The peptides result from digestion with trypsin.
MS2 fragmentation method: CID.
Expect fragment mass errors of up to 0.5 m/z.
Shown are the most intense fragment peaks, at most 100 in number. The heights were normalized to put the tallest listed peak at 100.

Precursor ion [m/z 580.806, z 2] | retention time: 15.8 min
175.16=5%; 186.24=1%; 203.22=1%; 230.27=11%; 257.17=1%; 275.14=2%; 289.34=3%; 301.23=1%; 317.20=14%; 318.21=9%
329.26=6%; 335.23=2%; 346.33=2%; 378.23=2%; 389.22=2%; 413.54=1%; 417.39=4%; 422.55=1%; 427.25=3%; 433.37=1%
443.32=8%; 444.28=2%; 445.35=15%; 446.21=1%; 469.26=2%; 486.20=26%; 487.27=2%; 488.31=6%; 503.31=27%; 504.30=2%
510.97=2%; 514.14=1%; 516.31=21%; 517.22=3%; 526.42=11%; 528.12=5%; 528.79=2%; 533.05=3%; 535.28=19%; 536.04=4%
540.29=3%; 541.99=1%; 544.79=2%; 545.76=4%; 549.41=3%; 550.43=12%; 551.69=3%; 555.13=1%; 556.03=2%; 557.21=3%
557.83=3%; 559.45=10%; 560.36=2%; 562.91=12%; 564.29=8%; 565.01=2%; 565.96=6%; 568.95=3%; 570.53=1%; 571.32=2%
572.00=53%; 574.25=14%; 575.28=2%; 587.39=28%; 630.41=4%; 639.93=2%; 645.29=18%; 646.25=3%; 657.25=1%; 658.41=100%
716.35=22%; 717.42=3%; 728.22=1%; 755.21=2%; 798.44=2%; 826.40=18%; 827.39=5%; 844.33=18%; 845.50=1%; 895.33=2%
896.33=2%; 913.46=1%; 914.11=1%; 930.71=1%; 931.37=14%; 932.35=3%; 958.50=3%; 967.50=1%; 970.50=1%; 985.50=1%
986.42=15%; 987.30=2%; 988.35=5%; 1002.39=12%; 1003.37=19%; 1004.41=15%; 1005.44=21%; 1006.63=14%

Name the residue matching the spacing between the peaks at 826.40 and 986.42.
A gap of 160.02 fits cysteine (C) with carbamidomethylation, residue mass 160.03.

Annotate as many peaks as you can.
y(1) = 175.16 | a(1) = 289.34 | b(1) = 317.20 | y(2) = 335.23 | a(2) = 417.39 | b(2)-H2O = 427.25 | b(2) = 445.35 | b(2) 13C = 446.21 | y(4)-NH3 = 486.20 | y(4)-NH3 13C = 487.27 | a(3) = 488.31 | y(4) = 503.31 | y(4) 13C = 504.30 | b(3) = 516.31 | b(3) 13C = 517.22 | y(5)-NH3 = 557.21 | precursor-H2O++ = 572.00 | y(5) = 574.25 | y(5) 13C = 575.28 | b(4) = 587.39 | a(5) = 630.41 | y(6) = 645.29 | y(6) 13C = 646.25 | b(5) = 658.41 | y(7) = 716.35 | y(7) 13C = 717.42 | b(7) = 826.40 | y(8) = 844.33 | y(8) 13C = 845.50 | a(8) = 958.50 | b(8) = 986.42 | b(8) 13C = 987.30

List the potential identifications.
(+229.16)-SQAAAPAC(+57.02)R (confidence 99%)

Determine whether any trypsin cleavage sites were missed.
The peptide contains none.